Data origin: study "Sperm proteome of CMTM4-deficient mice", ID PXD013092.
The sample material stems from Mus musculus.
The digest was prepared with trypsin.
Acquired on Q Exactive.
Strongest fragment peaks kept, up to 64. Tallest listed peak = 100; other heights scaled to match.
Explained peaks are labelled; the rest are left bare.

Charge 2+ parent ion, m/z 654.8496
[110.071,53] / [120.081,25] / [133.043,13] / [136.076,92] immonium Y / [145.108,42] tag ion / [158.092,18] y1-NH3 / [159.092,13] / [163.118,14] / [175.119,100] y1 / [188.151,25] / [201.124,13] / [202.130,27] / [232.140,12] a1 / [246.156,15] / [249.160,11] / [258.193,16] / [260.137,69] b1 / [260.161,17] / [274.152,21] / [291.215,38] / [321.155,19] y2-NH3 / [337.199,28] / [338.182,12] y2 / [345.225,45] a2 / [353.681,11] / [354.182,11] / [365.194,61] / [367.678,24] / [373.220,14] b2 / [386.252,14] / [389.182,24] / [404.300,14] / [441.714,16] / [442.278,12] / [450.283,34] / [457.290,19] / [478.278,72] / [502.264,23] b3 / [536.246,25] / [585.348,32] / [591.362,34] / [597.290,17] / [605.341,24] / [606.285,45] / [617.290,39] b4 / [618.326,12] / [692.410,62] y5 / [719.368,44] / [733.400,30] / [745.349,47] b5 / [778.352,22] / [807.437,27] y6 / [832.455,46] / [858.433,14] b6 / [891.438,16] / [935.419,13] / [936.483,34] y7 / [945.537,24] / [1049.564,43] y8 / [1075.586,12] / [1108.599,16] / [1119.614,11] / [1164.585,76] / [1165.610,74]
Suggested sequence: (+144.10)-DIEDQILYR (99%)
Precursor error: +0.3 ppm
Intensity explained: 37%
Cleavages seen: 8 of 8
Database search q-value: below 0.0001
Measured neutral mass: 1307.685 Da
Stretches of unproven order: none